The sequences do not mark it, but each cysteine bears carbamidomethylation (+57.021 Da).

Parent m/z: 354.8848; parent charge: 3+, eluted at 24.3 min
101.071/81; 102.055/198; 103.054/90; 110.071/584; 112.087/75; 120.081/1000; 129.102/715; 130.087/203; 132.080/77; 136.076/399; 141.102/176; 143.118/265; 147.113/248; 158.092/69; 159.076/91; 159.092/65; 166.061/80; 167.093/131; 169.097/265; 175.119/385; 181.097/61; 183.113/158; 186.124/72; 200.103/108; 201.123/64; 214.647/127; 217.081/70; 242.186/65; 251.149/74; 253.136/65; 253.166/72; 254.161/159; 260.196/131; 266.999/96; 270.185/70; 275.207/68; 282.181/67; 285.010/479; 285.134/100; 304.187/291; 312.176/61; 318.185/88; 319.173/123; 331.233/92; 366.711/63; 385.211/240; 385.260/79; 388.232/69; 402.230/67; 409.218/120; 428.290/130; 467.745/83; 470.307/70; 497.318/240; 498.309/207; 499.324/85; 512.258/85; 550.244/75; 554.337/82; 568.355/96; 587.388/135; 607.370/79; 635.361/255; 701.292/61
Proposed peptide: LRDLHPALK [0.99]
Theoretical neutral mass: 1061.6346 Da
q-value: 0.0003
Protein match: UDP-glucose ceramide glucosyltransferase-like 1 (UGGT1, A0A3Q2GVI2)
Location: 335-343
Neutral mass: 1061.633 Da
Annotation:
147.11	y(1)
260.20	y(2)
331.23	y(3)
428.29	y(4)
214.65	y(4)++
635.36	b(5)
318.19	b(5)++
366.71	b(6)++
402.23	b(7)++
129.10	y(1)-H2O
130.09	y(1)-NH3
242.19	y(2)-H2O
253.17	b(2)-NH3
607.37	a(5)
282.18	internal PAL
110.07	immonium H
112.09	immonium R-NH3

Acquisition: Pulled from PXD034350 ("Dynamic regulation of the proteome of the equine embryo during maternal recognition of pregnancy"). The sample was prepared from Equus caballus. Experimental condition: material: embryo (conceptus). Proteins were cut into peptides with trypsin. How were the spectra acquired? On Q Exactive HF, using HCD.